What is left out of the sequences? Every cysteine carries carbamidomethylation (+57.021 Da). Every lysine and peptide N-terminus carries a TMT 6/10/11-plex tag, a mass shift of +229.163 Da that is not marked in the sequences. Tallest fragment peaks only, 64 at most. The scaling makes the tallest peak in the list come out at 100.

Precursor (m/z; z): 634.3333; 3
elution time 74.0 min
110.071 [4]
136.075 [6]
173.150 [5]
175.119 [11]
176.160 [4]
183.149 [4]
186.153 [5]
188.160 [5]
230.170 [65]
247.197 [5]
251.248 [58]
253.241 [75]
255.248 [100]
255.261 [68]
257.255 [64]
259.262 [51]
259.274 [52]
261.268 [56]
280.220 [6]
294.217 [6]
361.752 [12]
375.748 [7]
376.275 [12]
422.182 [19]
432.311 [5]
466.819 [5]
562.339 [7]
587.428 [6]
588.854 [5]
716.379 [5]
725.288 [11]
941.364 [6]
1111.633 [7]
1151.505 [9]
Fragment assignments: 175.119: y1 | 422.182: y3 | 725.288: y6 | 941.364: y8 | 1151.505: y10 | 587.428: b1 | 294.217: b1 2+ | 375.748: b2 2+ | 588.854: b6 2+ | 136.075: immonium Y | 230.170: intact tag
First choice: KYPLTDTSDSCR
ID confidence: high
PTMs: only the fixed ones; Chemical formula: C75[13C]8H135N19[15N]2O27S; Matched intensity: 20%; Bond coverage: 6 of 11

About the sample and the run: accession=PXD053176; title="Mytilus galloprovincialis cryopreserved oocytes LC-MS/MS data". organism=Mytilus galloprovincialis. Recorded for this sample: material: oocytes; multiplexed conditions: seawater control, DMSO 1.5 M, ethylene glycol 1.5 M, each cryoprotectant with flash freezing or monitored slow freezing; fraction: 4. Protein cleavage by trypsin. Measured on LTQ Orbitrap Elite.